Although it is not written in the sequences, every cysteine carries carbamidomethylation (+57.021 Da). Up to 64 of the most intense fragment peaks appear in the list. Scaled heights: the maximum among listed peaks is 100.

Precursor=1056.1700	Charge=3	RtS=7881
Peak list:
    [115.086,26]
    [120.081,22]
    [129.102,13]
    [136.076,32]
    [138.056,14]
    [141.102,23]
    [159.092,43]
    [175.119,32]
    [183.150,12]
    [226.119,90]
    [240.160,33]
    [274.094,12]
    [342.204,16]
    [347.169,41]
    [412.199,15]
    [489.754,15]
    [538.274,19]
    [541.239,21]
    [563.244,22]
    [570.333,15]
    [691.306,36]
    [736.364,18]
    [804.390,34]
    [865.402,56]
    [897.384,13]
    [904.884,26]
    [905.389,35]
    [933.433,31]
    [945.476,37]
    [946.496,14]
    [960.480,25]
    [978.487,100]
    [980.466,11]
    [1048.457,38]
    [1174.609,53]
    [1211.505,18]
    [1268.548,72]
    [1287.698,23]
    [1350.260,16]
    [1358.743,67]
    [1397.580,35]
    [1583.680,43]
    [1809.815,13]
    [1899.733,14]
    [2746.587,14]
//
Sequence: ELDALGHELPVLAPQWEGYDELQTDGN(+0.98)R
Estimated probability: 95%
Mods: deamidation on N27
Molecular formula: C139H208N36O49
Monoisotopic mass: 3165.4891 Da
Precursor error: -0.3 ppm
Cleavages seen: 18 of 27
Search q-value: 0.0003
Source protein: BH3-interacting domain death agonist (BID, P55957)
Location: 36-63
Taxon: Homo sapiens
Stretches of unproven order: E1-H7, P14-Q15, T24-D25, G26-N27
Fragment matches: [(136.076, "immonium Y"), (159.092, "immonium W"), (175.119, "y1"), (226.119, "int PQ"), (347.169, "y3"), (412.199, "int PQW"), (489.754, "b9^2+"), (538.274, "b10^2+"), (541.239, "int PQWE"), (563.244, "y5"), (691.306, "y6"), (736.364, "b7"), (804.390, "y7"), (865.402, "b8"), (904.884, "y15^2+"), (905.389, "y15^2+ isotope"), (933.433, "y8"), (960.480, "b9-H2O"), (978.487, "b9"), (1048.457, "y9"), (1174.609, "b11"), (1211.505, "y10"), (1268.548, "y11"), (1287.698, "b12"), (1358.743, "b13"), (1397.580, "y12"), (1583.680, "y13")]

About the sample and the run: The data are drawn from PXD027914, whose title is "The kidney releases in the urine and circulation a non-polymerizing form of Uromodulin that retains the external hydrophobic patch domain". Sample source (organism): Homo sapiens. Digestion was done with trypsin. The fragmentation method was HCD.